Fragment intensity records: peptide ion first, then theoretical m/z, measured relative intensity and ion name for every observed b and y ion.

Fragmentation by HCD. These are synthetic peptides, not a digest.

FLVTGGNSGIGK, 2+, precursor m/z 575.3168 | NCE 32
147.113 0.203 (y1); 204.134 0.183 (y2); 261.160 1.000 (b2); 317.218 0.060 (y3); 360.228 0.088 (b3); 374.240 0.060 (y4)
395.706 0.049 (y9++); 445.241 0.020 (y10++); 461.272 0.088 (y5); 461.276 0.088 (b4); 632.336 0.117 (y7); 689.358 0.416 (y8)
689.362 0.416 (b7); 776.394 0.044 (b8); 790.405 0.806 (y9); 889.474 0.573 (y10); 1002.558 0.032 (y11)

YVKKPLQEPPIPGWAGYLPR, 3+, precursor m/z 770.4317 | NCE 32
175.119 0.024 (y1); 263.139 0.087 (b2); 272.172 0.058 (y2); 385.256 0.023 (y3); 391.234 0.010 (b3); 431.732 0.013 (y7++)
493.787 0.012 (b8++); 508.769 0.300 (y9++); 519.329 0.040 (b4); 542.313 0.121 (b9++); 548.319 0.030 (y4); 590.840 0.090 (b10++)
605.341 0.192 (y5); 647.382 0.067 (b11++); 662.364 0.267 (y12++); 676.378 0.218 (y6); 857.524 0.034 (b7); 862.457 0.094 (y7)
919.478 0.188 (y8); 986.567 0.106 (b8); 1016.531 1.000 (y9); 1083.620 0.019 (b9); 1129.615 0.034 (y10); 1226.668 0.089 (y11)
1293.757 0.091 (b11); 1323.721 0.062 (y12)

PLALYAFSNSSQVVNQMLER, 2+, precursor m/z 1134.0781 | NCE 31
175.119 0.230 (y1); 211.144 0.426 (b2); 282.181 1.000 (b3); 395.265 0.218 (b4); 558.329 0.185 (b5); 629.366 0.222 (b6)
889.456 0.223 (y7); 988.524 0.146 (y8); 1203.615 0.210 (y10); 1290.647 0.171 (y11); 1404.690 0.159 (y12); 1491.722 0.475 (y13)
1638.790 0.625 (y14); 1709.828 0.651 (y15)

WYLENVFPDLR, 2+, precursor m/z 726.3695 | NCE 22
175.119 0.058 (y1); 288.203 0.443 (y2); 324.179 0.002 (y5++); 350.150 0.718 (b2); 403.230 0.041 (y3); 430.735 0.005 (y7++)
463.234 0.227 (b3); 495.256 0.006 (y8++); 500.283 0.771 (y4); 551.798 0.098 (y9++); 592.277 0.167 (b4); 633.330 0.039 (y10++)
647.351 1.000 (y5); 706.320 0.070 (b5); 746.420 0.187 (y6); 805.388 0.235 (b6); 860.462 0.310 (y7); 952.456 0.123 (b7)
989.505 0.307 (y8); 1049.509 0.006 (b8); 1102.589 0.500 (y9); 1164.536 0.055 (b9); 1265.652 0.058 (y10); 1277.620 0.010 (b10)

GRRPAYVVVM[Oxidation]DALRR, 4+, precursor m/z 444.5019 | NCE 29
166.114 0.007 (y2++); 175.119 0.131 (y1); 185.619 0.075 (b3++); 222.656 0.012 (y3++); 258.174 1.000 (y4++); 269.664 0.015 (b5++)
315.688 0.024 (y5++); 325.852 0.003 (y8+++); 331.220 0.015 (y2); 351.196 0.020 (b6++); 358.874 0.005 (y9+++); 370.231 0.024 (b3)
382.546 0.019 (b10+++); 389.205 0.015 (y6++); 400.730 0.085 (b7++); 420.889 0.009 (b11+++); 438.740 0.083 (y7++); 450.264 0.273 (b8++)
469.259 0.009 (y12+++); 488.274 0.147 (y8++); 499.798 0.180 (b9++); 515.341 0.013 (y4); 521.293 0.091 (y13+++); 534.296 0.044 (b14+++)
537.808 0.069 (y9++); 538.321 0.039 (b5); 573.316 0.019 (b10++); 573.326 0.019 (y14+++); 619.340 0.030 (y10++); 630.368 0.012 (y5)
630.830 0.155 (b11++); 654.858 0.005 (y11++); 666.348 0.005 (b12++); 703.385 0.019 (y12++)

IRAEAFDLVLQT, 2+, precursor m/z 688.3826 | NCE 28
120.066 0.038 (y1); 248.124 0.317 (y2); 270.192 0.008 (b2); 361.208 0.159 (y3); 402.206 0.068 (b7++); 458.748 0.244 (b8++)
460.277 0.016 (y4); 470.272 0.032 (b4); 508.282 0.228 (b9++); 541.309 0.024 (b5); 564.824 0.069 (b10++); 628.854 0.030 (b11++)
688.378 0.228 (b6); 688.388 0.228 (y6); 803.405 0.272 (b7); 916.489 0.526 (b8); 1015.557 1.000 (b9); 1128.641 0.606 (b10)
1256.700 0.013 (b11)

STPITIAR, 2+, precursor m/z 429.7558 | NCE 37
175.119 0.205 (y1); 189.087 0.095 (b2); 246.156 0.044 (y2); 335.716 0.069 (y6++); 359.240 0.088 (y3); 460.288 1.000 (y4)
573.372 0.460 (y5); 670.425 0.475 (y6)

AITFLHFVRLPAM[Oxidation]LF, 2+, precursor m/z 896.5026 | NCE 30
166.086 0.184 (y1); 185.128 0.443 (b2); 279.170 0.153 (y2); 286.176 0.760 (b3); 426.206 0.113 (y3); 433.245 0.784 (b4)
546.329 0.272 (b5); 594.296 0.543 (y5); 623.842 0.577 (y10++); 648.385 0.117 (b11++); 680.384 0.164 (y11++); 683.388 0.447 (b6)
683.903 0.221 (b12++); 707.380 0.120 (y6); 757.421 0.577 (b13++); 804.442 0.165 (y13++); 813.963 0.396 (b14++); 830.456 0.269 (b7)
863.481 0.405 (y7); 929.524 0.226 (b8); 962.549 0.504 (y8); 1085.625 0.293 (b9); 1109.618 0.720 (y9); 1198.709 0.399 (b10)
1246.677 1.000 (y10); 1295.762 0.211 (b11); 1359.761 0.124 (y11)